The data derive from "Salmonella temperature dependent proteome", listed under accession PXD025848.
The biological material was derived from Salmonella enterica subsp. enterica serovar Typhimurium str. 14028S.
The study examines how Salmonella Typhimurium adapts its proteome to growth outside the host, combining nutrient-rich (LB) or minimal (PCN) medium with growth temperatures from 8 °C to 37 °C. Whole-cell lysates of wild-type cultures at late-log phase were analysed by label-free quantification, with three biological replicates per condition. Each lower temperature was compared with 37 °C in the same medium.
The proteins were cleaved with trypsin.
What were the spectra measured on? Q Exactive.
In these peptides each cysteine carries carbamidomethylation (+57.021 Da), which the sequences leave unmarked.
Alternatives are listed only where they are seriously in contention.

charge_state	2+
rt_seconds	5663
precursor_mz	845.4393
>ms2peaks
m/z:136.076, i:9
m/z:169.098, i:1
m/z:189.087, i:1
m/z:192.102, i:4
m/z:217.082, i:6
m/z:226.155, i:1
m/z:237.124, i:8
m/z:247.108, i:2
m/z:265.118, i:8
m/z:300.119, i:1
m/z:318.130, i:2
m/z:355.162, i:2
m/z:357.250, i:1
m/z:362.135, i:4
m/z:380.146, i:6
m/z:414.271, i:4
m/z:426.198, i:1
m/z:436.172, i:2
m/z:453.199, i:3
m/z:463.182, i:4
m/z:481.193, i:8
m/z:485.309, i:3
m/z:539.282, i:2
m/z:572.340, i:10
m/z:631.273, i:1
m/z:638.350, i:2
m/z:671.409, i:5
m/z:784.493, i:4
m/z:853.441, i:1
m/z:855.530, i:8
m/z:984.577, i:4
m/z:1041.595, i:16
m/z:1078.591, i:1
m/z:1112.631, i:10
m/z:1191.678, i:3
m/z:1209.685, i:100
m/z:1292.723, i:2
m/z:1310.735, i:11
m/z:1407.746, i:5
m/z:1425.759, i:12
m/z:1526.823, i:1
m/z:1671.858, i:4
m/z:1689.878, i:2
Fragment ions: imm. Y = 136.076, internal PA = 169.098, internal TD-CO = 189.087, internal TD = 217.082, internal PK = 226.155, a2 = 237.124, b2-H2O = 247.108, b2 = 265.118, internal TDT-H2O = 300.119, internal TDT = 318.130, internal PAGE = 355.162, y3 = 357.250, b3-H2O = 362.135, b3 = 380.146, y4 = 414.271, internal PAGEA = 426.198, a4 = 453.199, b4-H2O = 463.182, b4 = 481.193, y5 = 485.309, internal PAGEAL = 539.282, y6 = 572.340, b6-H2O = 631.273, y7 = 671.409, y8 = 784.493, y9 = 855.530, y10 = 984.577, y11 = 1041.595, y12 = 1112.631, y13-H2O = 1191.678, y13 = 1209.685, y14-H2O = 1292.723, y14 = 1310.735, y15-H2O = 1407.746, y15 = 1425.759, parent = 1689.878
Assignment: YTDTPAGEALVSAGPKL
Confidence: near certain
Other contenders: n/a
PTMs: none | Formula: C75H120N18O26 | Theoretical neutral mass: 1688.8621 Da | Error: +1.1 ppm | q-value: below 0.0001